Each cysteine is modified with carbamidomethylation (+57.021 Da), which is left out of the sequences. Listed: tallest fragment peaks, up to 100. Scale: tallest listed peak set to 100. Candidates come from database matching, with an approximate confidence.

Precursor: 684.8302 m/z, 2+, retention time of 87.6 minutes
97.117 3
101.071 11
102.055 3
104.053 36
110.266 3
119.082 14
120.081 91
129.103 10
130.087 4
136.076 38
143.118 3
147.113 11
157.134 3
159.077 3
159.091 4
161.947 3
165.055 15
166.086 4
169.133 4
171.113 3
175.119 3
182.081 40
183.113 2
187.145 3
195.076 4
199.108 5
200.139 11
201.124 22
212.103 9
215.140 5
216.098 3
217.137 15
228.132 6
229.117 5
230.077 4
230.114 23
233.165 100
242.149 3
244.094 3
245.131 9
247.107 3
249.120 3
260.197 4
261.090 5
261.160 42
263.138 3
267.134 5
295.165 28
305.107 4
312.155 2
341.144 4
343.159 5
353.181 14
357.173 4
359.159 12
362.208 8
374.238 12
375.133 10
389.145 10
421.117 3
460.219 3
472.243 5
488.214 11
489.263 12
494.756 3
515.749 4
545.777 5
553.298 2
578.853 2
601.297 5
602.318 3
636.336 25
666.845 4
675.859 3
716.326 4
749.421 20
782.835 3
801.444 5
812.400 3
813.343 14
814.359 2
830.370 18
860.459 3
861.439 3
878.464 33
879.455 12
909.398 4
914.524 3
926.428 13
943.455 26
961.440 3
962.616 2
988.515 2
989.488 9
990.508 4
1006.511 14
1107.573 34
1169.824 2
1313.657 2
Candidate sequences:
1. MENLLDNIMIY [very high]
Modifications: none; Molecular formula: C60H97N13O19S2; Monoisotopic mass: 1367.6465 Da; Mass error: -0.5 ppm; Matched intensity: 25%; Bond coverage: 9 of 10; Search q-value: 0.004; From protein: Epoxide hydrolase (PSYICH_LOCUS5560, A0A9P0GB51); Residues the ladder does not order: M1-E2
Fragment annotation: 102.055 [immonium E] | 104.053 [immonium M] | 136.076 [immonium Y] | 182.081 [y1] | 261.090 [b2] | 295.165 [y2] | 343.159 [int. LDN] | 357.173 [int. ENL] | 375.133 [b3] | 460.219 [a4] | 488.214 [b4] | 601.297 [b5] | 716.326 [b6] | 813.343 [b7-NH3] | 830.370 [b7] | 926.428 [b8-NH3] | 943.455 [b8]

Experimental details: The sample material stems from Psylliodes chrysocephalus. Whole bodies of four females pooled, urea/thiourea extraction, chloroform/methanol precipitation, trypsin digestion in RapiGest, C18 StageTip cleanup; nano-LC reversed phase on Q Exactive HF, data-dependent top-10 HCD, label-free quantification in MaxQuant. Recorded for this sample: material: whole body, adult females (pool of 4). Protease: trypsin. Fragmented using HCD.